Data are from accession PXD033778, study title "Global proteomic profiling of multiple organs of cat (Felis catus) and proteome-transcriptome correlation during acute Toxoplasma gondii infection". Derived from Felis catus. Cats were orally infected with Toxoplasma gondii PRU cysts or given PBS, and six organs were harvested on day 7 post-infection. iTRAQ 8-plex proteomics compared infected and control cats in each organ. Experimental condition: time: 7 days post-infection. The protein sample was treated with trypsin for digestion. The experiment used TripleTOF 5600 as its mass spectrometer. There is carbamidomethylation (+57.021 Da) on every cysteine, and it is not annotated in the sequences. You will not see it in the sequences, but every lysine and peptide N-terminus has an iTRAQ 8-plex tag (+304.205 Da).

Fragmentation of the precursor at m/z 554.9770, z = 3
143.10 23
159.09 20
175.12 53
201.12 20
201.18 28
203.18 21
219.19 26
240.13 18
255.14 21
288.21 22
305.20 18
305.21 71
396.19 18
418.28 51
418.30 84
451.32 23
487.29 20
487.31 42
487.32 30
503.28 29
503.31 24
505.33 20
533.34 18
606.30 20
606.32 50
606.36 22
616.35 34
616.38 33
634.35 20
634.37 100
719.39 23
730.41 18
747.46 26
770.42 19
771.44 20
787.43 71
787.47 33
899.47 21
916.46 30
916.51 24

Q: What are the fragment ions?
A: y1 175.12, y2 288.21, y5 616.38, y6 730.41, y7 787.43, b1 418.30, b2 505.33, b3 634.37, b4 747.46, y7-17 770.42, y8-17 899.47, b2-18 487.32, b3-18 616.35

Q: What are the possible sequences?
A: ISELEGNLQSLR - 99%

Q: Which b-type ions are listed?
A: b1, b2, b3 and b4.

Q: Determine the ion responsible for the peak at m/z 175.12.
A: Assignment for m/z 175.12: y1, i.e. the last residue (R), charge 1+.

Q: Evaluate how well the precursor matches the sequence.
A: The expected m/z is 554.9824, making the error -9.8 ppm.